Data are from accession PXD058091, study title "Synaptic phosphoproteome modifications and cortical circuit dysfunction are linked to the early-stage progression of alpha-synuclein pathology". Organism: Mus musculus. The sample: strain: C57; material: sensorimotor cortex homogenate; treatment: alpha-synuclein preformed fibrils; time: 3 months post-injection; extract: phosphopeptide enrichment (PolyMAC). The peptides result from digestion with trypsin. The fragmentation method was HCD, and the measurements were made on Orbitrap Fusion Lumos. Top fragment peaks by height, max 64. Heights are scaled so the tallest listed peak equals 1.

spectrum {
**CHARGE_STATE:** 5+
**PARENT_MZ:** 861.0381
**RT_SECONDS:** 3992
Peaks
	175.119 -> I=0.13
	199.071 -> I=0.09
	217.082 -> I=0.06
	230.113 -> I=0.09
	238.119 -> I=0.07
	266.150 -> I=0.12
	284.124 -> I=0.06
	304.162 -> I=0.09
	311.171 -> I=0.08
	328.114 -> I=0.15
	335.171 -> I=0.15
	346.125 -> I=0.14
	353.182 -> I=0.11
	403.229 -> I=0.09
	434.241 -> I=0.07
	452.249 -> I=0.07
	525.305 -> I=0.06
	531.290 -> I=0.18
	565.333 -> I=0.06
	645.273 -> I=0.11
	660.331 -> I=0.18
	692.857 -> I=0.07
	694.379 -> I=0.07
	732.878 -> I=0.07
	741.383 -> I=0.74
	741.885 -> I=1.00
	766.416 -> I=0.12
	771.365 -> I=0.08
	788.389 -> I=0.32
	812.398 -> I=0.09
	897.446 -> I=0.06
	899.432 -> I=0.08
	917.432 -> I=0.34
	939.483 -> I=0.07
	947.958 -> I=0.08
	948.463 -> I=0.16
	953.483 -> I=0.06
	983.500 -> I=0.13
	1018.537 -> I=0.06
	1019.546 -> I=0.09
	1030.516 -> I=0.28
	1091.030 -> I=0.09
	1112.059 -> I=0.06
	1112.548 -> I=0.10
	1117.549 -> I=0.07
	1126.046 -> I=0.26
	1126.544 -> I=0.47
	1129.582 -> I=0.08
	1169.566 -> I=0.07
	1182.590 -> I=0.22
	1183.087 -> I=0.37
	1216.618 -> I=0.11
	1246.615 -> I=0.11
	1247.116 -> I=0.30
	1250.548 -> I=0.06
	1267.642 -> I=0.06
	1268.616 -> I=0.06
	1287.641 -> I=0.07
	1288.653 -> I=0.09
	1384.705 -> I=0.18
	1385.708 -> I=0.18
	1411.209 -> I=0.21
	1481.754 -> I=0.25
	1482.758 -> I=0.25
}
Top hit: DTELGEKPLPADASEQGRPSTAIQVTQPPASVLEQEQVER (confident)
PTMs: none
Theoretical neutral mass: 4300.1459 Da
Precursor error: +1.9 ppm
Intensity explained: 81%
Fragment matches: 741.885 y13++ isotope | 741.383 y13++ | 1126.544 b22++ isotope | 1183.087 b23++ isotope | 917.432 y7+ | 788.389 y6+ | 1247.116 b24++ isotope | 1030.516 y8+ | 1126.046 b22++ | 1482.758 y27++ | 1481.754 y13+ | 1182.590 b23++ | 1385.708 y12+ isotope | 660.331 y5+ | 1384.705 y12+ | 531.290 y4+ | 948.463 b18++ isotope | 328.114 b3-H2O+ | 346.125 b3+ | 983.500 b9+ | 175.119 y1+ | 266.150 y4++ | 353.182 internal PPAS | 1216.618 y10+ | 645.273 b6+ | 1246.615 b24++ | 1112.548 y9-NH3+ | 304.162 y2+ | 230.113 internal TQ | 403.229 y3+ | 1288.653 y11+ isotope | 199.071 b2-H2O+ | 771.365 y6-NH3+ | 947.958 b18++ | 1129.582 y9+ | 692.857 y12++ | 452.249 internal PPASV | 1287.641 y11+ | 217.082 b2+ | 284.124 internal PAD | 565.333 internal PPASVL